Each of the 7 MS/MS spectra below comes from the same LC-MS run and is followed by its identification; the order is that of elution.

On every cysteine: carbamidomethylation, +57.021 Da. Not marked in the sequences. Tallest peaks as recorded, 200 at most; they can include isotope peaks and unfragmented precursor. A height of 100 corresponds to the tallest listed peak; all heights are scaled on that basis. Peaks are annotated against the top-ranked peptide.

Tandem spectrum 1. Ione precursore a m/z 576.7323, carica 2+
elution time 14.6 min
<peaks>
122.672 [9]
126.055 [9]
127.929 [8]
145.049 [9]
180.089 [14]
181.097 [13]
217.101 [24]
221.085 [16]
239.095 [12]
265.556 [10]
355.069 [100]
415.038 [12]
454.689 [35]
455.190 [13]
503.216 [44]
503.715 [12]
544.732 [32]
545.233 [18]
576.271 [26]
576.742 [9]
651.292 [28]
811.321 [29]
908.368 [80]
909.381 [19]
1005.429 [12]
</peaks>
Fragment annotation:
  651.292 y6
  811.321 y7 +C
  908.368 y8 +P
  454.689 y8++
  1005.429 y9 +P
  503.216 y9++
  181.097 b2-CH4SO
  217.101 a2
  544.732 precursor-CH4SO++
  455.190 y8++ M+1
  503.715 y9++ M+1
  545.233 precursor-CH4SO++ M+1
Top candidate: M[Oxidation]PPCGTSACR
Confidence in the match: 90%
Formula: C43H73N15O16S3
Calculated mass: 1151.4522 Da
Intensity explained: 57%
Observed mass: 1151.450 Da

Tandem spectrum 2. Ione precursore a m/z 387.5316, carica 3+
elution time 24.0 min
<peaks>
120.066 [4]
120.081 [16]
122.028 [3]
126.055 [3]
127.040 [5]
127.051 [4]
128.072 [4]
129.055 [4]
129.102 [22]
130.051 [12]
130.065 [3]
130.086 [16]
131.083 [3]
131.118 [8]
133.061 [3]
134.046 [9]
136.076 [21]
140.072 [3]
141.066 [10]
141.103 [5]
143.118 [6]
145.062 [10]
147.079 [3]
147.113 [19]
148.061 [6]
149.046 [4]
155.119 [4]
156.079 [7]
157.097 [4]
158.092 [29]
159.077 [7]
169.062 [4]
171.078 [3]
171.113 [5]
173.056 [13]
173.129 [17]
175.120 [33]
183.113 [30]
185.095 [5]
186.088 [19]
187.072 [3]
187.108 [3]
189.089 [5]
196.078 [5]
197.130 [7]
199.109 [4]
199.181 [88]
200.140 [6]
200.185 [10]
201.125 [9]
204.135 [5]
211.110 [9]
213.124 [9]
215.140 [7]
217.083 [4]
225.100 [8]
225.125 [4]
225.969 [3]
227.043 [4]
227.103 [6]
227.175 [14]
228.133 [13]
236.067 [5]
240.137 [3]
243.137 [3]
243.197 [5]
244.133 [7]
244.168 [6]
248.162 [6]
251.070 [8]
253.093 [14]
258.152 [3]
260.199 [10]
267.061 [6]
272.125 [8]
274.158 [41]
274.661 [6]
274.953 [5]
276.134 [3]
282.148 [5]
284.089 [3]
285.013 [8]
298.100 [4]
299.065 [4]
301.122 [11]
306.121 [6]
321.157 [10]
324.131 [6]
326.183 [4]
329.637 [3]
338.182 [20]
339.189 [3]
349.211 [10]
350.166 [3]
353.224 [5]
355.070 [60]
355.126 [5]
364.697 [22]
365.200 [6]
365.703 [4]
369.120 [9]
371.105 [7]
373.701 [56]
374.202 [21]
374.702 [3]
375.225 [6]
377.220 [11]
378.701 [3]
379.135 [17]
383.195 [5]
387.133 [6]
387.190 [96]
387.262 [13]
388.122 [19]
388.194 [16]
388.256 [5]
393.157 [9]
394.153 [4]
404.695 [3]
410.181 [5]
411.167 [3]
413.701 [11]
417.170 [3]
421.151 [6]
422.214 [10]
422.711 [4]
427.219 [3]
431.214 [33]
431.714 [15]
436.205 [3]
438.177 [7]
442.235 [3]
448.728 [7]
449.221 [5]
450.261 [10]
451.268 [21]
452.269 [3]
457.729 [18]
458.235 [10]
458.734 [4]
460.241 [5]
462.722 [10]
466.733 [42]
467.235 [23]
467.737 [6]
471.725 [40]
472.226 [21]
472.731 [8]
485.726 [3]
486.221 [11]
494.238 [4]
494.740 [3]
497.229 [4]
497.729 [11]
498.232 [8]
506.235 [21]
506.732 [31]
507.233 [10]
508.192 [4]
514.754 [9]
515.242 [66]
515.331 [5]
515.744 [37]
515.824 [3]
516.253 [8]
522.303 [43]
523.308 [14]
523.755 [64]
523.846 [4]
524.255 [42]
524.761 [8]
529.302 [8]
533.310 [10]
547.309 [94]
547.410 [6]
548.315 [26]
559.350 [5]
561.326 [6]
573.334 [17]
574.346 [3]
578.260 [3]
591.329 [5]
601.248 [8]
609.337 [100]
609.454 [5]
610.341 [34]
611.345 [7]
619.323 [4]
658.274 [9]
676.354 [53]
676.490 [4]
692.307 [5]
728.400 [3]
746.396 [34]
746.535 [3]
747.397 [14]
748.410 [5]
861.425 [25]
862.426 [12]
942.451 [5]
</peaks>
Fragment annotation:
  175.120 y1 +R
  338.182 y2 +Y
  451.268 y3 +I
  522.303 y4 +A
  609.337 y5 +S
  746.396 y6 +H
  373.701 y6++
  861.425 y7 +D
  431.214 y7++
  466.733 y8++ +A
  523.755 y9++ +N
  228.133 b2 +LN
  276.134 b5++ +ADH
  158.092 y1-NH3
  321.157 y2-NH3
  591.329 y5-H2O
  364.697 y6-H2O++
  422.214 y7-H2O++
  457.729 y8-H2O++
  514.754 y9-H2O++
  515.242 y9-NH3++
  211.110 b2-NH3
  282.148 b3-NH3
  692.307 b7-NH3
  200.140 a2
  324.131 int. ADH
  136.076 Y immonium
  365.200 y6-H2O++ M+1
  365.703 y6-H2O++ M+2
  374.202 y6++ M+1
  374.702 y6++ M+2
  422.711 y7-H2O++ M+1
  431.714 y7++ M+1
  452.269 y3 M+1
  458.235 y8-H2O++ M+1
  458.734 y8-H2O++ M+2
  467.235 y8++ M+1
  467.737 y8++ M+2
  515.744 y9-NH3++ M+1
  523.308 y4 M+1
  524.255 y9++ M+1
  524.761 y9++ M+2
  610.341 y5 M+1
  611.345 y5 M+2
  747.397 y6 M+1
  862.426 y7 M+1
Top candidate: LNADHSAIYR selected as M+1
Confidence in the match: 99%
Formula: C50H78N16O16
Calculated mass: 1158.5782 Da
Intensity explained: 38%
Source protein: Aminopeptidase (AO090023000645, Q2UGZ9)
Protein positions: 540-549
Observed mass: 1159.573 Da (M+1 peak)

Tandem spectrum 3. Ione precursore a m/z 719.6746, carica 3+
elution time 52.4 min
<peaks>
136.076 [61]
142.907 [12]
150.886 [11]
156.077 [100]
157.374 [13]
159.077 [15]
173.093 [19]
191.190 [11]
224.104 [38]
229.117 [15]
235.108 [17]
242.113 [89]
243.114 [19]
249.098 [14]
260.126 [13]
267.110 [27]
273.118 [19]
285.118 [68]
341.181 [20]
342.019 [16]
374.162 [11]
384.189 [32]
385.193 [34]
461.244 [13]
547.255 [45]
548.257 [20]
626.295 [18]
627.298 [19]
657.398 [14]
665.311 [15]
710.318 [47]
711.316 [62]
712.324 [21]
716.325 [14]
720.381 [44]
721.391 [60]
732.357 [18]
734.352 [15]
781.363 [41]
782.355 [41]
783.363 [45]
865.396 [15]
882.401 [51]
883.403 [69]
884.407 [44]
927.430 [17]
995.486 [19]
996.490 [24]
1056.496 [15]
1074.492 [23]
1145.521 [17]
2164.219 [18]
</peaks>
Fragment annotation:
  156.077 y1 +H
  285.118 y2 +E
  384.189 y3 +V
  547.255 y4 +Y
  710.318 y5 +Y
  781.363 y6 +A
  882.401 y7 +T
  995.486 y8 +L
  159.077 b2 +AS
  260.126 b3 +T
  732.357 b8
  267.110 y2-H2O
  242.113 b3-H2O
  341.181 b4-H2O
  1145.521 b14-NH3
  173.093 int. TA
  235.108 int. AY
  273.118 int. SNA
  136.076 Y immonium
  243.114 b3-H2O M+1
  548.257 y4 M+1
Top candidate: ASTVTSNAASGGSALTAYYVEH
Confidence in the match: 99%
Formula: C92H141N25O35
Calculated mass: 2156.0022 Da
Intensity explained: 49%
Source protein: SspA (sspA, C5H8J4)
Protein positions: 44-65
Observed mass: 2156.002 Da

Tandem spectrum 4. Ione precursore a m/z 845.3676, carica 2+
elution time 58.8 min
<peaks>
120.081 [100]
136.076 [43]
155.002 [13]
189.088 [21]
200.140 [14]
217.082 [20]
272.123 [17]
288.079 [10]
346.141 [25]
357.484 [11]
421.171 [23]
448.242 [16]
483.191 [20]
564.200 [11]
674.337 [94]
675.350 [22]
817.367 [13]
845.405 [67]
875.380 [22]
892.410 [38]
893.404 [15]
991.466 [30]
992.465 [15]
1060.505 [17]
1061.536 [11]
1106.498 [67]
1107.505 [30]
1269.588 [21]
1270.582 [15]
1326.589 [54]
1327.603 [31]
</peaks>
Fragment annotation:
  448.242 y4
  674.337 y6 +PE
  892.410 y7 +W[Dioxidation]
  991.466 y8 +V
  1106.498 y9 +D
  1269.588 y10 +Y
  1326.589 y11 +G
  217.082 b2 +DT
  421.171 b4 +FG
  200.140 y2-H2O
  875.380 y7-NH3
  346.141 b3-H2O
  189.088 a2
  483.191 int. FGYD
  120.081 F immonium
  136.076 Y immonium
  992.465 y8 M+1
  1107.505 y9 M+1
  1270.582 y10 M+1
  1327.603 y11 M+1
Top candidate: DTFGYDVW[Dioxidation]PEETAK
Confidence in the match: 90%
Formula: C76H104N16O28
Calculated mass: 1688.7206 Da
Intensity explained: 77%
Source protein: D-xylose reductase [NAD(P)H] (AO090003001045, Q2UJW6)
Protein positions: 308-321
Observed mass: 1688.721 Da

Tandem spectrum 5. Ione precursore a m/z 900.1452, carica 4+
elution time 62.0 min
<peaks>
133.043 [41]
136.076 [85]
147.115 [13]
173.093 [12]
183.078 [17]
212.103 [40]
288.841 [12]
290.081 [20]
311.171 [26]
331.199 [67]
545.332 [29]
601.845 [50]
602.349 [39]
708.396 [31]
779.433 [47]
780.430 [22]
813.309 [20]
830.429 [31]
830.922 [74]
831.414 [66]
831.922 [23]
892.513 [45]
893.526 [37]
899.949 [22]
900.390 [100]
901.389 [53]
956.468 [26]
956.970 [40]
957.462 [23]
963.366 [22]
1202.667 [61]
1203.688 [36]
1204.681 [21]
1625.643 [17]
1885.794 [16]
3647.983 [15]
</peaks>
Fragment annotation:
  147.115 y1 +K
  331.199 y3 +PS
  545.332 y5 +TL
  708.396 y6 +Y
  779.433 y7 +A
  892.513 y8 +L
  1202.667 y11 +PNV
  601.845 y11++
  1625.643 b16
  813.309 b16++
  183.078 b2-H2O
  963.366 b19-NH3++
  173.093 a2
  212.103 int. PN
  290.081 int. CE
  311.171 int. PNV
  133.043 C(cam) immonium
  136.076 Y immonium
  602.349 y11++ M+1
  780.430 y7 M+1
Top candidate: EAGSTSGGSTTYHCNDPYGYCEPNVLAYTLPSK selected as M+1
Confidence in the match: 90%
Formula: C154H226N40O56S2
Calculated mass: 3595.5508 Da
Intensity explained: 54%
Source protein: Neutral protease 2 (AO090010000493, P46076)
Protein positions: 240-272
Observed mass: 3596.552 Da (M+1 peak)

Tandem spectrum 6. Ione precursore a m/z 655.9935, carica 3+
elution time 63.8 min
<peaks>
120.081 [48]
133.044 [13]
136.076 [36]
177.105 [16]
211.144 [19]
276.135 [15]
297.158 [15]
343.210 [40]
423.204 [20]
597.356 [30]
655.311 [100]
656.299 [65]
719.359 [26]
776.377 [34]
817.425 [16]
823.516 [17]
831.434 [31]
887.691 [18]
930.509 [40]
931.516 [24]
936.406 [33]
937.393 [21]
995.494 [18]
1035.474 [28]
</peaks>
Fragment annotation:
  343.210 y3 +PAR
  719.359 y6 +FND
  776.377 y7 +G
  936.406 y8 +C
  1035.474 y9 +V
  831.434 b7
  930.509 b8 +V
  120.081 F immonium
  133.044 C(cam) immonium
  931.516 b8 M+1
Top candidate: LDREFGLVVCGFNDPAR selected as M+1
Confidence in the match: 90%
Formula: C86H133N25O26S
Calculated mass: 1963.9574 Da
Intensity explained: 44%
Source protein: DNA, SC012 (AO090012000067, Q2UDR2)
Protein positions: 62-78
Observed mass: 1964.959 Da (M+1 peak)

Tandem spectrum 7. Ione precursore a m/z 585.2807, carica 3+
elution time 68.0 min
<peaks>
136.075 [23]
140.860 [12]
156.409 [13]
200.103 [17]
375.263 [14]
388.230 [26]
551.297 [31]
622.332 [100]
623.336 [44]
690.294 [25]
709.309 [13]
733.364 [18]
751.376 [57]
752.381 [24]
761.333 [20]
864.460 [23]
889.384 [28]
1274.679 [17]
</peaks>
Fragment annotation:
  388.230 y3 +NVR
  551.297 y4 +Y
  622.332 y5 +A
  751.376 y6 +E
  864.460 y7 +L
  690.294 b5
  761.333 b6 +A
  889.384 b7 +Q
  733.364 y6-H2O
  200.103 int. AQ
  136.075 Y immonium
  623.336 y5 M+1
  752.381 y6 M+1
Top candidate: YPNWEAQLEAYNVR selected as M+1
Confidence in the match: 98%
Formula: C80H113N21O24
Calculated mass: 1751.8267 Da
Intensity explained: 86%
Source protein: DNA, SC102 (AO090102000564, Q2UA33)
Protein positions: 217-230
Observed mass: 1752.820 Da (M+1 peak)

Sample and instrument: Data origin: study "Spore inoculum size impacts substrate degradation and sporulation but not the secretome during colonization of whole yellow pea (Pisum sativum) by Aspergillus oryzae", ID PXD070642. Species in the dataset: Lathyrus oleraceus and Aspergillus oryzae RIB40. Aqueous extracts of colonized peas; SDC lysis, TCEP/CAA reduction-alkylation, Lys-C/trypsin digestion, C18 cleanup; nanoLC C18 85 min gradient, Orbitrap Exploris 480 DDA HCD, technical triplicates. Conditions of this sample: material: aqueous extract of colonized pea; time: 7 days; medium: whole yellow pea (solid-state fermentation). The digest was prepared with trypsin. MS used: Orbitrap Exploris 480.